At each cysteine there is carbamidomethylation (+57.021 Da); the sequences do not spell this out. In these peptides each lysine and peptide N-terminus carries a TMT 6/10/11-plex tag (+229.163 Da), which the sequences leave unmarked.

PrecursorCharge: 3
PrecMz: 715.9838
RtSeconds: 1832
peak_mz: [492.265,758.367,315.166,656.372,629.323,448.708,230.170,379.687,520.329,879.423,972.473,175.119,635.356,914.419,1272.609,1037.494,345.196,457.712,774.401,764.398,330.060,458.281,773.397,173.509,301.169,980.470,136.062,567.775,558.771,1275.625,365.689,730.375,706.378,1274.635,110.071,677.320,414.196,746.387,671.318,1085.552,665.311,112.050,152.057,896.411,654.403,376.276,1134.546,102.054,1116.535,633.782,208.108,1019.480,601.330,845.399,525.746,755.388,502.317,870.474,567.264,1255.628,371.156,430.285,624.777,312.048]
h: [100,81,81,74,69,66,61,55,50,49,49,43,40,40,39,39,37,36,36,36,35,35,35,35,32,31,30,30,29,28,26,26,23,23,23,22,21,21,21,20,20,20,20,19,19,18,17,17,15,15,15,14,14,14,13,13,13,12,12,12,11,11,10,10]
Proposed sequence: FDHESS(+79.97)PGTDEDKSG
Estimated confidence: 0.80
Also possible: FDHES(+79.97)SPGTDEDKSG, 0.20
Source protein: Peptidyl-prolyl cis-trans isomerase G (PPIG, Q13427)
Position in protein: 740-754
Organism: Homo sapiens
Annotated peaks under the best match: {"102.054": "imm(E)", "110.071": "imm(H)", "230.170": "intact tag", "315.166": "b3²⁺", "371.156": "internal PGTD", "379.687": "b4²⁺", "414.196": "b5-H2O²⁺", "457.712": "b6-H3PO4²⁺", "492.265": "b2", "502.317": "y3-H2O", "520.329": "y3", "558.771": "y9-H2O²⁺", "567.775": "y9²⁺", "601.330": "a3", "629.323": "b3", "635.356": "y4", "730.375": "a4", "746.387": "y5-H2O", "758.367": "b4", "764.398": "y5", "845.399": "b5", "879.423": "y6", "914.419": "b6-H3PO4", "980.470": "y7", "1019.480": "y8-H2O", "1037.494": "y8", "1116.535": "y9-H2O", "1134.546": "y9"}

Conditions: The origin of the sample is Homo sapiens. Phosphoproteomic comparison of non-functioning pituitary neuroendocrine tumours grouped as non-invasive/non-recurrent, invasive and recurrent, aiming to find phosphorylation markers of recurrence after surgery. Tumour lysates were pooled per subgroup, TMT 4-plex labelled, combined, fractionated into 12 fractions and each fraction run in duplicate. The sample: material: pituitary tumour tissue; clinical group: non-functioning pituitary tumour; extract: TiO2 phosphopeptide enrichment; tmt channels: non-invasive/non-recurrent (126), invasive (127, 129), recurrent (130); fraction: bRPLC fraction 7. Cleaved with trypsin. Fragmentation by HCD; spectra measured on LTQ Orbitrap.